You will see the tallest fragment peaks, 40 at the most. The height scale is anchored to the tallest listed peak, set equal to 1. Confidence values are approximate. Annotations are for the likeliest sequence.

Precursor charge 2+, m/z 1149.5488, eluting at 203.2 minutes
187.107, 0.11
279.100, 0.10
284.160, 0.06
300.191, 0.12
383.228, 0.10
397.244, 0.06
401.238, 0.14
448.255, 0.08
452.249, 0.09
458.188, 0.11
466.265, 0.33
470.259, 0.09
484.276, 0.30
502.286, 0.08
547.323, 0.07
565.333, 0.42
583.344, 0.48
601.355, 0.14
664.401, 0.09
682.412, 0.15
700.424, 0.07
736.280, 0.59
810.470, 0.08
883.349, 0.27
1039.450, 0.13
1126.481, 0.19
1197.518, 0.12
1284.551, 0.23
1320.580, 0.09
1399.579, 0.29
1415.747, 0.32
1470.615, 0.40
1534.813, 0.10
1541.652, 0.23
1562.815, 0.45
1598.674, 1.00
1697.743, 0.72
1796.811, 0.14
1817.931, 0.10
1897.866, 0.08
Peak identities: {"279.100": "y2", "736.280": "y7", "883.349": "y8", "1039.450": "y9", "1126.481": "y10", "1197.518": "y11", "1284.551": "y12", "1399.579": "y13", "1470.615": "y14", "1541.652": "y15", "1598.674": "y16", "1697.743": "y17", "1796.811": "y18", "1897.866": "y19", "187.107": "b2", "300.191": "b3", "401.238": "b4", "502.286": "b5", "601.355": "b6", "700.424": "b7", "1415.747": "b15", "1562.815": "b16", "1817.931": "b19", "383.228": "b4-H2O", "484.276": "b5-H2O", "583.344": "b6-H2O", "682.412": "b7-H2O", "810.470": "b9-H2O", "1534.813": "a16", "458.188": "internal-PSASD"}
Ranking:
1. SVITTVVGAADSASRFPSASDME, probability 99%
Formula: C96H156N26O37S; Mass error: -0.6 ppm; Matched intensity: 84%; Backbone bonds with an ion: 17 of 22; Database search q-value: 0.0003; Residues the ladder does not order: S1-V2, P17-A19, S20-D21, M22-E23

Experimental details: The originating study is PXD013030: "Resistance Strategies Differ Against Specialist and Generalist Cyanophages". Sample details: organism: Synechococcus; treatment: cyanophage infection. Proteins were proteolysed with trypsin. MS/MS on Q Exactive, fragmentation by HCD.